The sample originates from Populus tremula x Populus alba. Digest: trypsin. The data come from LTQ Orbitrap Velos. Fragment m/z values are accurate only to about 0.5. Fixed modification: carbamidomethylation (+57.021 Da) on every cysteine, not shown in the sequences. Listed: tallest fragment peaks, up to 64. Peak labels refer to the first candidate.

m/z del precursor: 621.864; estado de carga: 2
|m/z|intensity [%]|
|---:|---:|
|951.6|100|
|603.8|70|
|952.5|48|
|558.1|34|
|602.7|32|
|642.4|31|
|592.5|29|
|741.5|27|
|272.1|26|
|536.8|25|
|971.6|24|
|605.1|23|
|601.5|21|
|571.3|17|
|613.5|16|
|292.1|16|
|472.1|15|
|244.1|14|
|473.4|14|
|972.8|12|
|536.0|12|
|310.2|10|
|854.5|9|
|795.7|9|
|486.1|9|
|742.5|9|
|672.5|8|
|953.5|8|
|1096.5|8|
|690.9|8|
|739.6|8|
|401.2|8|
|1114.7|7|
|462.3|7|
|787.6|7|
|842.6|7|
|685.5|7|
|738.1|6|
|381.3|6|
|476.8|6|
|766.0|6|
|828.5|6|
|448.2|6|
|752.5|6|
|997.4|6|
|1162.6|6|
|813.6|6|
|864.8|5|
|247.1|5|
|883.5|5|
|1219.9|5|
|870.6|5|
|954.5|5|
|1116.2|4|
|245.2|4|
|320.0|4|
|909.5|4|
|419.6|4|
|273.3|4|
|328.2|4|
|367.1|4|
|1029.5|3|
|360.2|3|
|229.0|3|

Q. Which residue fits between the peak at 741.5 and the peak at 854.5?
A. They sit 113.0 apart, and that matches leucine or isoleucine (L/I) (residue mass 113.1).

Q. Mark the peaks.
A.
mz,ion
272.1,y2
292.1,b2
401.2,y3
472.1,y4
558.1,y10(2+)
571.3,y5
601.5,b5
642.4,y6
672.5,b6
741.5,y7
742.5,y7 M+1
842.6,b8
854.5,y8
951.6,y9
952.5,y9 M+1
971.6,b9
972.8,b9 M+1
1114.7,y10

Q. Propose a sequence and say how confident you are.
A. KYPLVAVAEPR
Match probability: 99%